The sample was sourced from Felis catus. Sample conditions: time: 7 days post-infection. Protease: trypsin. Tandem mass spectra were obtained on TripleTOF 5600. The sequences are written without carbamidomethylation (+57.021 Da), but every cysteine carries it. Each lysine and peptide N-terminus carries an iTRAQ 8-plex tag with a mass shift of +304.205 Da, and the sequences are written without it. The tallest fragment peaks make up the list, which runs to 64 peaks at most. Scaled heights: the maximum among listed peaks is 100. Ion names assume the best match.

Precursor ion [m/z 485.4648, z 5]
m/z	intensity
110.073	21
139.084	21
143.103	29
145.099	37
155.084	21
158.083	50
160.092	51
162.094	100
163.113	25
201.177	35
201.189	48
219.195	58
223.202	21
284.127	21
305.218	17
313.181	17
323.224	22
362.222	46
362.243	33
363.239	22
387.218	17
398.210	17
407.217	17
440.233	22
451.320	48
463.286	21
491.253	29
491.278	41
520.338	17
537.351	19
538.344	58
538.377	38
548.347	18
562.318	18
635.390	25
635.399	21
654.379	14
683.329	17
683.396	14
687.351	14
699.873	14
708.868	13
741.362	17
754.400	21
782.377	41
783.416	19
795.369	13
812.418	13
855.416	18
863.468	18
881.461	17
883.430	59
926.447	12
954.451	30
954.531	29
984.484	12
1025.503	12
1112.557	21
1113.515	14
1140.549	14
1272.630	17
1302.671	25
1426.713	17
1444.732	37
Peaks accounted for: 451.320 [y1]; 463.286 [a2]; 491.278 [b2]; 520.338 [y2-H2O]; 538.344 [y2]; 562.318 [b3]; 635.399 [y3]; 687.351 [b11++]; 863.468 [y6-NH3]; 1302.671 [b10]; 1426.713 [b12-H2O]; 1444.732 [b12]
Hits:
#1 GEATAERPGEAAVASSPSK (confidence 0.90)
PTMs: only the fixed ones
Chemical formula: C88[13C]14H171N29[15N]2O36
Theoretical neutral mass: 2422.2913 Da
Error: -1.5 ppm
Explained intensity: 20%
Bonds covered: 8 of 18
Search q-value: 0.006
Taxon: Felis catus
Precursor neutral mass: 2422.288 Da